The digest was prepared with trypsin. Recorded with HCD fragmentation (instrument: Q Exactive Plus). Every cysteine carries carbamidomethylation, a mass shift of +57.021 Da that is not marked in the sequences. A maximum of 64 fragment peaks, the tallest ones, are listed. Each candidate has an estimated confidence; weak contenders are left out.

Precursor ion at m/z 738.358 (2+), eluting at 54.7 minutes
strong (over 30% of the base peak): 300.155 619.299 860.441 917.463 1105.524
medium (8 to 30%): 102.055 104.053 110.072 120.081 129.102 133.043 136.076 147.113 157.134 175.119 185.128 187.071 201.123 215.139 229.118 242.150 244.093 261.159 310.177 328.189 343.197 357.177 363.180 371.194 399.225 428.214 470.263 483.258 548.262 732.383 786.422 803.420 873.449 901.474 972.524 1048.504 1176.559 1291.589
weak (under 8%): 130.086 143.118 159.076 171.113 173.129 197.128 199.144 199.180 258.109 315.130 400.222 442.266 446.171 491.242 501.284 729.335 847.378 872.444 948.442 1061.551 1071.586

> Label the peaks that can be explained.
175.119 y1, 363.180 y3, 491.242 y4, 548.262 y5, 619.299 y6, 732.383 y7, 803.420 y8, 860.441 y9, 917.463 y10, 1048.504 y11, 1105.524 y12, 1176.559 y13, 1291.589 y14, 185.128 b2, 300.155 b3, 371.194 b4, 428.214 b5, 157.134 a2, 343.197 a4, 400.222 a5, 159.076 AD-28 internal, 187.071 AD internal, 242.150 GAI internal, 244.093 DAG internal, 258.109 ADA internal, 315.130 ADAG internal, 104.053 imm. M

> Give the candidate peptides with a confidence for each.
  LADAGMGGAIAGQGMR, 0.99

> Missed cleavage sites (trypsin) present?
No site was missed.

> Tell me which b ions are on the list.
b2, b3, b4 and b5.

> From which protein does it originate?
T-complex protein 1 subunit eta (GL50803_0016124, A8BBI5, Giardia intestinalis), residues 572 to 587.